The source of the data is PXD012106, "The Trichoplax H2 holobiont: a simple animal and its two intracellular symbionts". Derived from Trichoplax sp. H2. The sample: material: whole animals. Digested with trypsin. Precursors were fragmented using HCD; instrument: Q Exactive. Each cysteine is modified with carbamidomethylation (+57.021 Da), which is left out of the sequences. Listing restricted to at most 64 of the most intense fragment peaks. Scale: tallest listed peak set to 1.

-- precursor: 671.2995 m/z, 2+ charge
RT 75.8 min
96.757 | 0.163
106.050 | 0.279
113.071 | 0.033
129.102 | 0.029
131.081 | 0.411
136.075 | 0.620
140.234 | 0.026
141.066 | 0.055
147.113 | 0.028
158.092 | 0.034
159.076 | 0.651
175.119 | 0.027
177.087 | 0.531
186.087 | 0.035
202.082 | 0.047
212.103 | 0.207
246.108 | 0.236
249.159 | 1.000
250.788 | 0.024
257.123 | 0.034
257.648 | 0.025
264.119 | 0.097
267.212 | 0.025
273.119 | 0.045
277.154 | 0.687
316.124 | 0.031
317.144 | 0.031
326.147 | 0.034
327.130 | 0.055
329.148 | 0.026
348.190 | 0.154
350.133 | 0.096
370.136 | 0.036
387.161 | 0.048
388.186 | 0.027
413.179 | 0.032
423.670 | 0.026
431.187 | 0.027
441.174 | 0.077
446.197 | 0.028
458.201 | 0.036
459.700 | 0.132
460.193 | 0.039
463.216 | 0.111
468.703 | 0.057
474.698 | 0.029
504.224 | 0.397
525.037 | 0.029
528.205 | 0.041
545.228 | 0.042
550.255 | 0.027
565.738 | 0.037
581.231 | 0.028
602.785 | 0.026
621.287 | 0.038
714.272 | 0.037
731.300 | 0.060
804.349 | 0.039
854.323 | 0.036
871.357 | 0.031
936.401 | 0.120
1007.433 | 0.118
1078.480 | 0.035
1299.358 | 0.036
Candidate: IYADSANSNAASAS (99%)
Elemental formula: C54H84N16O24
Monoisotopic mass: 1340.5844 Da
Precursor error: +0.0 ppm
Intensity explained: 68%
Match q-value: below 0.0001
Source protein: DUF4440 domain-containing protein (TRIADDRAFT_63889, B3RW04)
Location: 114-127
Precursor neutral mass: 1340.584 Da
Annotation: 106.050 (y1), 177.087 (y2), 264.119 (y3), 277.154 (b2), 348.190 (b3), 463.216 (b4), 550.255 (b5), 621.287 (b6), 936.401 (b9), 1007.433 (b10), 1078.480 (b11), 159.076 (y2-H2O), 246.108 (y3-H2O), 317.144 (y4-H2O), 388.186 (y5-H2O), 804.349 (b8-H2O), 249.159 (a2), 158.092 (internal-AN-CO), 186.087 (internal-AN), 202.082 (internal-NS), 257.123 (internal-NAA), 273.119 (internal-SAN), 316.124 (internal-NSN), 350.133 (internal-YAD), 387.161 (internal-ANSN), 136.075 (Y immonium)